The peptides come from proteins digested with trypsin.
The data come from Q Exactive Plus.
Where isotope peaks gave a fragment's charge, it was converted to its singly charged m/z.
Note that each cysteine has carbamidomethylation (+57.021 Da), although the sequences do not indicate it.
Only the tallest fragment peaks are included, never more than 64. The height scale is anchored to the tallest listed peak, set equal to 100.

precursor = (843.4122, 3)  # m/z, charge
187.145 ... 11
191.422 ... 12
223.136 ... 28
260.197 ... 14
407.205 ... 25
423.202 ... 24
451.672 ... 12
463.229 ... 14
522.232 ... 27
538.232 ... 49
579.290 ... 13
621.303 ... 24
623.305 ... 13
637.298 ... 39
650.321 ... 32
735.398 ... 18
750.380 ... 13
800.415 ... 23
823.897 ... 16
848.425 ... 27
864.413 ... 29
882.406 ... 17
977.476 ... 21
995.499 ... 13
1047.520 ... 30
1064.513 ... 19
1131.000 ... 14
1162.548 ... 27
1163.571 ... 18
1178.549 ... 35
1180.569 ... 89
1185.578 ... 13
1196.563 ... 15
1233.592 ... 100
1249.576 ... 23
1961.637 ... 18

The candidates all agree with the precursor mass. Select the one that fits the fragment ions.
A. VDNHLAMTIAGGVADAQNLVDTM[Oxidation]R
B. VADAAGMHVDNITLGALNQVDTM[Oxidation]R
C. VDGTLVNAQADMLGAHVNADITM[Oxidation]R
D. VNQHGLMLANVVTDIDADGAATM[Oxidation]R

VDNHLAMTIAGGVADAQNLVDTM[Oxidation]R, listed as A.

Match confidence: 95%
Peak assignments: 423.202 (y(3)), 538.232 (y(4)), 579.290 (b(5)), 637.298 (y(5)), 650.321 (b(6)), 750.380 (y(6)), 823.897 (y(16) 2+), 864.413 (y(7)), 882.406 (b(8)), 977.476 (b(9)-H2O), 995.499 (b(9)), 1162.548 (b(12)-H2O), 1163.571 (b(12)-NH3), 1178.549 (y(10)), 1180.569 (b(12)), 1185.578 (y(11)-CH4SO), 1249.576 (y(11))